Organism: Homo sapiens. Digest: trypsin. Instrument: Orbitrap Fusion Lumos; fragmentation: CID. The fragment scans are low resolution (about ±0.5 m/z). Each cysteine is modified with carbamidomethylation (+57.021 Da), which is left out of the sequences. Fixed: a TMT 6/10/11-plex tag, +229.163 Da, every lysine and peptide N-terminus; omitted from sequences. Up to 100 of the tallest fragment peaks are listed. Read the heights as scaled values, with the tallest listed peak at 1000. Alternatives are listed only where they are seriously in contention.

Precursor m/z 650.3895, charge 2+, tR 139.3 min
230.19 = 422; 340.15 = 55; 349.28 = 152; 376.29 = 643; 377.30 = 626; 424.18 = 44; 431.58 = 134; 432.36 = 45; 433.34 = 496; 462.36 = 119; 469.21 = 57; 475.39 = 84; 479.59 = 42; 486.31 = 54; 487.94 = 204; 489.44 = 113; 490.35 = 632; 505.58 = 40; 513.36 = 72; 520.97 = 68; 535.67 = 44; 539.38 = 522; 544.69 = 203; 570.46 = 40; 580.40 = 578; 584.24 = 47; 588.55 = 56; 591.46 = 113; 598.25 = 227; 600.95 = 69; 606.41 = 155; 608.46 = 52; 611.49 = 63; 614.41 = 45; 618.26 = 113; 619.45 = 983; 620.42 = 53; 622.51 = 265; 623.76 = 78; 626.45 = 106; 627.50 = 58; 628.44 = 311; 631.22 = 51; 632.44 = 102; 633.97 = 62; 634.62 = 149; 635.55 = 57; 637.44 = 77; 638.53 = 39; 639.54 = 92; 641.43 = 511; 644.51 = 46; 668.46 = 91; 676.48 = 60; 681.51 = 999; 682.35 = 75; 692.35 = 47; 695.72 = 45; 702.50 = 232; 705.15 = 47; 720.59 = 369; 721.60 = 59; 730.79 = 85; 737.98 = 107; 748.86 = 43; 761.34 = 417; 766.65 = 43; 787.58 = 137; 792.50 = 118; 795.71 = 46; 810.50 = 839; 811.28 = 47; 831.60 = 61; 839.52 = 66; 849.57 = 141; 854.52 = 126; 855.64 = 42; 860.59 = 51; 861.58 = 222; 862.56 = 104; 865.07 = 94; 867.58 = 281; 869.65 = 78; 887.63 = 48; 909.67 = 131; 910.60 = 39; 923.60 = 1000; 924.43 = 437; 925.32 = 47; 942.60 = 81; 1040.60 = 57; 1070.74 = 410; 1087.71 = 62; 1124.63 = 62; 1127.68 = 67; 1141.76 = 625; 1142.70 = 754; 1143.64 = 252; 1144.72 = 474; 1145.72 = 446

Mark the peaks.
376.29: y1; 433.34: y2; 580.40: y3; 681.51: y4; 810.50: y5; 923.60: y6; 490.35: b2; 619.45: b3; 720.59: b4; 867.58: b5; 792.50: y5-H2O; 702.50: b4-H2O; 849.57: b5-H2O; 349.28: a1; 462.36: a2; 591.46: a3; 839.52: a5; 641.43: precursor-H2O++; 620.42: b3 isotope; 682.35: y4 isotope; 721.60: b4 isotope; 924.43: y6 isotope

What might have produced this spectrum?
FLETFGK
Est. probability: 0.99

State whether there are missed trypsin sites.
None were missed.

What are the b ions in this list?
b2, b3, b4 and b5.

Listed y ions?
y1, y2, y3, y4, y5 and y6.